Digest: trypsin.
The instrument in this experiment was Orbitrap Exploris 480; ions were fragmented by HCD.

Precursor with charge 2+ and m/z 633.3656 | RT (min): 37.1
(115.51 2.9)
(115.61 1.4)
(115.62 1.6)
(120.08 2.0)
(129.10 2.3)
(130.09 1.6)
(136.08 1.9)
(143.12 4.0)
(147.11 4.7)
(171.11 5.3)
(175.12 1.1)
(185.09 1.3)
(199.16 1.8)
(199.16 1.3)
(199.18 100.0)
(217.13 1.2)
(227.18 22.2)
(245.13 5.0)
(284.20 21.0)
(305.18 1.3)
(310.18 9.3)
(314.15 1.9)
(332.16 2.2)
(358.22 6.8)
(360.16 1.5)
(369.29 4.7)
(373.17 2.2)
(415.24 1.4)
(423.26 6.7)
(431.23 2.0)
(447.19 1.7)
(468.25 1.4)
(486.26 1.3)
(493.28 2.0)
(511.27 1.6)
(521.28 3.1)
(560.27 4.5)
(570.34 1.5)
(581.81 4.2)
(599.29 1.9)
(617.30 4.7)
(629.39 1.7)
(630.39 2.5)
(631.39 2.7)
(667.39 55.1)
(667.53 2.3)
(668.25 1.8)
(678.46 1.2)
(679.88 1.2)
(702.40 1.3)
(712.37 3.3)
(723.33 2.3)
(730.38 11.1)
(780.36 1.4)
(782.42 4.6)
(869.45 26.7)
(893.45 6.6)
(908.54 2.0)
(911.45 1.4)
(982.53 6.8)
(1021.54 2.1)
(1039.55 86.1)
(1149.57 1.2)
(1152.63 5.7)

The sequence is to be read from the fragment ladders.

Precursor m/z 633.3656 at 2+ works out to 1264.717 Da neutral mass.

Here is the y series, read from the C-terminus and starting from water plus a proton (19.018):
y1 147.11: +128.09 = K
y2 310.18: +163.07 = Y
y3 423.26: +113.08 = L/I
y4 570.34: +147.08 = F
y5 667.39: +97.05 = P
y6 782.42: +115.03 = D
y7 869.45: +87.03 = S
y8 982.53: +113.08 = L/I
y9 1039.55: +57.02 = G
y10 1152.63: +113.08 = L/I
Between the last y ion and the whole peptide (MH+): 113.09 = L/I

b ions: N-terminus first, starting mass one proton (1.007):
b2 227.18: +226.17 = tentatively L/I + L/I
b3 284.20: +57.02 = G

LIGLSDPFLYK, calculated mass 1264.707 Da, is the peptide that was matched. The masses do not tell L from I, so that choice is not read from the ladders.

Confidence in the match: 0.99
Fragment ions:
- Imm-F, 120.08
- y1-H2O, 129.10
- y1-NH3, 130.09
- Imm-Y, 136.08
- int IG-CO, 143.12
- y1, 147.11
- int IG, 171.11
- a2, 199.18
- int PF-CO, 217.13
- b2, 227.18
- int PF, 245.13
- b3, 284.20
- y2, 310.18
- int PFL, 358.22
- int DPF, 360.16
- int GLSD, 373.17
- y3, 423.26
- int SDPF, 447.19
- y9-H2O²⁺, 511.27
- int PFLY, 521.28
- y4, 570.34
- y5, 667.39
- y6, 782.42
- y7, 869.45
- y8, 982.53
- y9-H2O, 1021.54
- y9, 1039.55
- y10, 1152.63